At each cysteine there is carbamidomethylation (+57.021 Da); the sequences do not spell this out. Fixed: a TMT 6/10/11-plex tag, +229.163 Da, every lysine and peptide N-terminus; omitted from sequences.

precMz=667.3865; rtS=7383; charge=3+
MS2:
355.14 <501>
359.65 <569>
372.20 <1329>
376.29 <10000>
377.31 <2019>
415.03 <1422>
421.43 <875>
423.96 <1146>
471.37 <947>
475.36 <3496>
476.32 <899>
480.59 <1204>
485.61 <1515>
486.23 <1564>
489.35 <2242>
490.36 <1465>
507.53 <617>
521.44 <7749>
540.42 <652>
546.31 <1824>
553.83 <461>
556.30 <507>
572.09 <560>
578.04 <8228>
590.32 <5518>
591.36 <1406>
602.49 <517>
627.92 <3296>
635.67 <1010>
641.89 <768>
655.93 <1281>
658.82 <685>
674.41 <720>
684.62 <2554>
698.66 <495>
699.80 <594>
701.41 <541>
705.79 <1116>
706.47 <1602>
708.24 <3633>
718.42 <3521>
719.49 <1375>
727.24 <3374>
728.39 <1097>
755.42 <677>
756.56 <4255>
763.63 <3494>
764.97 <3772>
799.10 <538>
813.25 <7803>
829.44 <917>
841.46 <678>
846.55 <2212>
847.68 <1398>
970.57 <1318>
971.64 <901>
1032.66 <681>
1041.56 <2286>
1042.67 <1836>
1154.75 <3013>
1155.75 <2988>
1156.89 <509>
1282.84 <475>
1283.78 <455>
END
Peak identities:
376.29  y1 +K
475.36  y2 +V
590.32  y3 +D
718.42  y4 +Q
359.65  y4++
846.55  y5 +Q
423.96  y5++
480.59  y6++ +I
764.97  y11++
841.46  b5
421.43  b5++
970.57  b6 +E
486.23  b6++
1041.56  b7 +A
521.44  b7++
1154.75  b8 +I
578.04  b8++
1282.84  b9 +Q
641.89  b9++
705.79  b10++ +Q
763.63  b11++ +D
813.25  b12++ +V
471.37  y6-H2O++
829.44  y12++ or y5-NH3
377.31  y1 isotope
476.32  y2 isotope
591.36  y3 isotope
719.49  y4 isotope
847.68  y5 isotope
971.64  b6 isotope
1042.67  b7 isotope
1283.78  b9 isotope
Peptide candidates:
1. LEQQLEAIQQDVK (prob. 0.99)
Modifications: only the fixed ones | Theoretical neutral mass: 1999.1356 Da | Explained intensity: 65% | Cleavages seen: 9 of 12 | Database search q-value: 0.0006 | Protein match: Protein kinase domain-containing protein (PAPYR_7951, A0ABQ8UF45) | Protein positions: 91-103 | Organism: Paratrimastix pyriformis

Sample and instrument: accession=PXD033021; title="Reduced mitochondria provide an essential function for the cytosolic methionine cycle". The sample originates from Paratrimastix pyriformis. Recorded for this sample: material: cells; tmt channels: differential centrifugation subcellular fractions (LOPIT). Proteins were proteolysed with trypsin. The instrument was Orbitrap Fusion, and the fragmentation method was CID. Fragment m/z values are accurate only to about 0.5.